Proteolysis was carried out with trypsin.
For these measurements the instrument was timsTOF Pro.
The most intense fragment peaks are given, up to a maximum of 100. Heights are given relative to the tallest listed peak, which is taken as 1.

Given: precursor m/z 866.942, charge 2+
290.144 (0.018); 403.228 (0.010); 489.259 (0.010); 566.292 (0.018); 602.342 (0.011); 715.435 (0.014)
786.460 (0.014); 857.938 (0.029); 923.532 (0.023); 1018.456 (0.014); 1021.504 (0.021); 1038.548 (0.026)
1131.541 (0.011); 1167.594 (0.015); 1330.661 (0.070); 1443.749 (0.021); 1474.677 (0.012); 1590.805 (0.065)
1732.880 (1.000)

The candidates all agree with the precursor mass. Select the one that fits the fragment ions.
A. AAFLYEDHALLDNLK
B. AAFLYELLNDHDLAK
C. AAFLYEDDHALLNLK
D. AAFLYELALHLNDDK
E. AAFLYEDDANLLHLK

Result: A, AAFLYEDHALLDNLK.

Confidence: 99%
Fragment assignments:
489.26: y4
602.34: y5
715.44: y6
786.46: y7
923.53: y8
1038.55: y9
1167.59: y10
1330.66: y11
1443.75: y12
1590.81: y13
290.14: b3
403.23: b4
566.29: b5
1018.46: b9
1131.54: b10
1021.50: y9-NH3
857.94: parent-H2O²⁺
1732.88: parent